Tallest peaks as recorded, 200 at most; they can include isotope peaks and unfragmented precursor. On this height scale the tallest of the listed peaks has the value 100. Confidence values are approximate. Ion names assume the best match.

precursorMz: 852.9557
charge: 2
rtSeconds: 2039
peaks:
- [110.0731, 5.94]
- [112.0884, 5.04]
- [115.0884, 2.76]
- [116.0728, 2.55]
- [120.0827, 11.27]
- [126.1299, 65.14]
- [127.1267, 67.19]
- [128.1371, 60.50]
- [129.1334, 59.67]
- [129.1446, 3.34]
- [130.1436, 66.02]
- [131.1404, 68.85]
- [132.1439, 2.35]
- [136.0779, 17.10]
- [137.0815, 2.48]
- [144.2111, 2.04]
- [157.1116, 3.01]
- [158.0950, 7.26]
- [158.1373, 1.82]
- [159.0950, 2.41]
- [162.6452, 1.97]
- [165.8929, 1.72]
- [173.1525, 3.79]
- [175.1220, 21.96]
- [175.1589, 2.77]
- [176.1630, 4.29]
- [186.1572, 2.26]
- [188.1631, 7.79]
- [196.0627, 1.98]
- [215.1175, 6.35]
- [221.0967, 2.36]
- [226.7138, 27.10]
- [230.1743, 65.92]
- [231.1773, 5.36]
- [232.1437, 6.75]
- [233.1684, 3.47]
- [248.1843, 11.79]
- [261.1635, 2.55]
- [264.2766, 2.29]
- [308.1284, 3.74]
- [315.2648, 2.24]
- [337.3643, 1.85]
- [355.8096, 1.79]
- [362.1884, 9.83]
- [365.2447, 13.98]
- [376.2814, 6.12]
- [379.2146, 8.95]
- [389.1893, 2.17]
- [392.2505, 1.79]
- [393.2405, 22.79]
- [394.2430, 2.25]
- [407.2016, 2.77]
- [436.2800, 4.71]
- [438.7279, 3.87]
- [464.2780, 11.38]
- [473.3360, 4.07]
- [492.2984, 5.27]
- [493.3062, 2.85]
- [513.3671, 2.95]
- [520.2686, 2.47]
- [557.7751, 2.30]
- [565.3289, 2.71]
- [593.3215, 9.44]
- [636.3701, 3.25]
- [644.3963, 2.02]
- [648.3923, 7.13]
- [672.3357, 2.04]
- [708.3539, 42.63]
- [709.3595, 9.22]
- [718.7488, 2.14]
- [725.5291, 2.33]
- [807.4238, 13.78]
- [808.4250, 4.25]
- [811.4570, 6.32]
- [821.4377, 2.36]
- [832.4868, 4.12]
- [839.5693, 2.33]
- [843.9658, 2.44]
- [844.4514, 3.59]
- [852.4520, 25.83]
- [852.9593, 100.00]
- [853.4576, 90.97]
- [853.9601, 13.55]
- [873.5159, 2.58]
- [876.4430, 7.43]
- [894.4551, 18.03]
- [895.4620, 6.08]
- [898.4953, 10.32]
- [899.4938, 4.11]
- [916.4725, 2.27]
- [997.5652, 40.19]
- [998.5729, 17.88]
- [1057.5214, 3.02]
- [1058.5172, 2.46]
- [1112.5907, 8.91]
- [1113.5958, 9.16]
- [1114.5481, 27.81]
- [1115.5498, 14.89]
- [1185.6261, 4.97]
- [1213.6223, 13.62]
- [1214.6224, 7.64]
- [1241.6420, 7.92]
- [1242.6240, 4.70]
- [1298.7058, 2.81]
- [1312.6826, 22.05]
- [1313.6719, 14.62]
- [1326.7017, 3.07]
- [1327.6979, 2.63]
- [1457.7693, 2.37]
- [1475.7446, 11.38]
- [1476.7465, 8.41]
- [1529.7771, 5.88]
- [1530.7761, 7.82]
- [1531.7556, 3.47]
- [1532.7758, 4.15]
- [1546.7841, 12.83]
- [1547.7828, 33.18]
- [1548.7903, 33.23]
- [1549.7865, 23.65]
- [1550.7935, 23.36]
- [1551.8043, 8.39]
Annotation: 112.0884 Imm-R-NH3, 120.0827 Imm-F, 126.1299 reporter ion, 127.1267 reporter ion, 128.1371 reporter ion, 129.1334 reporter ion, 129.1446 reporter ion, 130.1436 reporter ion, 131.1404 reporter ion, 132.1439 reporter ion isotope, 136.0779 Imm-Y, 137.0815 Imm-Y isotope, 157.1116 y1-H2O, 158.0950 y1-NH3, 175.1220 y1, 215.1175 y2-NH3, 221.0967 int(YG), 230.1743 cleaved tag, 231.1773 cleaved tag isotope, 232.1437 y2, 233.1684 int(IF-CO), 261.1635 int(IF), 308.1284 int(SYG), 362.1884 y3-NH3, 365.2447 a1, 379.2146 y3, 393.2405 b1, 394.2430 b1 isotope, 407.2016 int(VSYG), 436.2800 a2, 464.2780 b2, 492.2984 y4, 493.3062 y4 isotope, 565.3289 a3, 593.3215 b3, 648.3923 y6, 708.3539 b4, 709.3595 b4 isotope, 807.4238 b5, 808.4250 b5 isotope, 811.4570 y7, 844.4514 parent-NH3++, 852.9593 parent++, 853.4576 parent++ isotope, 853.9601 parent++ 2nd isotope, 876.4430 b6-H2O, 894.4551 b6, 895.4620 b6 isotope, 898.4953 y8, 899.4938 y8 isotope, 997.5652 y9, 998.5729 y9 isotope, 1057.5214 b7, 1058.5172 b7 isotope, 1112.5907 y10, 1113.5958 y10 isotope, 1114.5481 b8, 1115.5498 b8 isotope, 1185.6261 a9, 1213.6223 b9, 1214.6224 b9 isotope, 1241.6420 y11, 1298.7058 a10, 1312.6826 y12, 1313.6719 y12 isotope, 1326.7017 b10, 1327.6979 b10 isotope, 1530.7761 b12, 1531.7556 b12 isotope, 1532.7758 b12 2nd isotope
Rank 1: (+229.16)-YAEDVSYGVIFGR (0.99)
Chemical formula: C76[13C]4H118N17[15N]O23 | Calculated monoisotopic mass: 1703.8722 Da | Matched intensity: 78% | Residues whose order the peaks leave open: none

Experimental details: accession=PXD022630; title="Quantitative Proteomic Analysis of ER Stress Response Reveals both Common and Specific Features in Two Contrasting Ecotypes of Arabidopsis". Species: Arabidopsis thaliana. Recorded for this sample: material: whole seedlings. The protease used was trypsin. Instrument: Q Exactive; fragmentation: HCD.